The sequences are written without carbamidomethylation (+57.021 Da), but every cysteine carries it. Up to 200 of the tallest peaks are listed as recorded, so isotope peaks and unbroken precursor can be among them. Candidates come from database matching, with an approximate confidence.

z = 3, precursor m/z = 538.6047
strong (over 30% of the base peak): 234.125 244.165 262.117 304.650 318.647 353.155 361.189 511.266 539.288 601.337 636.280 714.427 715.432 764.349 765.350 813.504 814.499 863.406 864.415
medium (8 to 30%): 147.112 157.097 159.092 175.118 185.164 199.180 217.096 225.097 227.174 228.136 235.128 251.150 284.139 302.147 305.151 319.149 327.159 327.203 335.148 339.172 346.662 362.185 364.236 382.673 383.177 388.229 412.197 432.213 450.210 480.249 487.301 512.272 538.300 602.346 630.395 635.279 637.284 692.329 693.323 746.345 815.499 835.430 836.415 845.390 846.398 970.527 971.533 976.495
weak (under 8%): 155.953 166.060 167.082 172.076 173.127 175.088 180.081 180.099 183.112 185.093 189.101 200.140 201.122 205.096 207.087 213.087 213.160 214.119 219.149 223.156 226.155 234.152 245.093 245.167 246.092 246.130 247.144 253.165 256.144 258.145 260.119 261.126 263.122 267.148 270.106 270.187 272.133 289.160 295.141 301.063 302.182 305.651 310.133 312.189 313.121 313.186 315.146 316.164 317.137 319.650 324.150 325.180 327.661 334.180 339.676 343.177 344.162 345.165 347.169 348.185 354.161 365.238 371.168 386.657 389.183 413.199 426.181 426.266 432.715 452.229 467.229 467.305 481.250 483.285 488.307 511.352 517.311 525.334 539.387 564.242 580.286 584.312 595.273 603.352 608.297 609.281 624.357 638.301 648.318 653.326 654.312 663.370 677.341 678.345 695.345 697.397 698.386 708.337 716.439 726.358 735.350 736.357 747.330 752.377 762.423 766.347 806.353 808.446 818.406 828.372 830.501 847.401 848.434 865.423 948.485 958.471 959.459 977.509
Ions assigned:
- 147.112: y1 +K
- 480.249: y4 +GFE
- 595.273: y5 +D
- 692.329: y6 +P
- 346.662: y6(2+)
- 806.353: y7 +N
- 251.150: b2 +IH
- 364.236: b3 +I
- 511.266: b4 +M[Oxidation]
- 695.345: b6 +PS
- 348.185: b6(2+)
- 808.446: b7 +L
- 258.145: y2-H2O
- 677.341: b6-H2O
- 339.172: b6-H2O(2+)
- 223.156: a2
- 339.676: b6-H2O(2+) M+1
- 365.238: b3 M+1
- 481.250: y4 M+1
- 512.272: b4 M+1
- 678.345: b6-H2O M+1
Assignment: IHIM[Oxidation]PSLNPDGFEK
Posterior probability: 90%
Calculated mass: 1612.7919 Da
Matched intensity: 9%
Bond coverage: 9 of 13
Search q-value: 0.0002
Probably mixed in: NFVINVVNR/2 at m/z 537.81, with y1 175.118, b2 262.117, y2 289.160, b3 361.189, y3 388.229, y4 487.301, y6 714.427

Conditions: The sample comes from Homo sapiens. The study compares the proteome of whole ejaculate with the proteomes of seminal plasma and spermatozoa separated from the same ejaculate. The aim is to judge whether ejaculate can serve as a simple specimen for protein markers of male fertility. Semen came from three healthy normozoospermic fertile donors; each fraction was measured by label-free shotgun proteomics with technical replicate injections. Sample conditions: material: seminal plasma; clinical group: healthy normozoospermic fertile. The digestion used trypsin. Acquired on Q Exactive HF.